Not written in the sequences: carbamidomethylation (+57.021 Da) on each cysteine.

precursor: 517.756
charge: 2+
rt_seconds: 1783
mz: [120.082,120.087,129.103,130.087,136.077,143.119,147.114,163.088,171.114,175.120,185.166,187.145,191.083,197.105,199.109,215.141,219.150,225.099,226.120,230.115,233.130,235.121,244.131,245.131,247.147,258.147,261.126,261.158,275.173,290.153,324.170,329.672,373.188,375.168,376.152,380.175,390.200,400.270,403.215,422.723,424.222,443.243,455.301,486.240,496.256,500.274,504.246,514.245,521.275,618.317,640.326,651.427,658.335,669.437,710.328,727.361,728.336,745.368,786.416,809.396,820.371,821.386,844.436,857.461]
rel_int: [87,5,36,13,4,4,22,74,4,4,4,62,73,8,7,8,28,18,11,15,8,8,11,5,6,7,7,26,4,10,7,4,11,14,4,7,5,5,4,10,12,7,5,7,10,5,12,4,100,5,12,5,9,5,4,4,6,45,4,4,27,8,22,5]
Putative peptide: [+43.0058]-FVSHPYNK, 0.90
Monoisotopic mass: 1033.4981 Da
Cleavages seen: 7 of 7
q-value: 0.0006
Observed mass: 1033.497 Da
Peak labels:
120.082,imm. F
129.103,y1-18
130.087,y1-17
136.077,imm. Y
147.114,y1
163.088,a1
191.083,b1
197.105,internal-SH-28
225.099,internal-SH
233.130,internal-PY-28
235.121,internal-HP
244.131,y2-17
261.126,internal-PY
261.158,y2
290.153,b2
324.170,internal-VSH
329.672,y5^2+
373.188,y6^2+
375.168,internal-PYN
422.723,y7^2+
424.222,y3
504.246,y4-17
514.245,b4
521.275,y4
658.335,y5
727.361,y6-18
728.336,y6-17
745.368,y6
844.436,y7

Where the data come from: Proteins were subjected to digestion with trypsin. The spectra come from Orbitrap Exploris 480, and fragmentation was by HCD.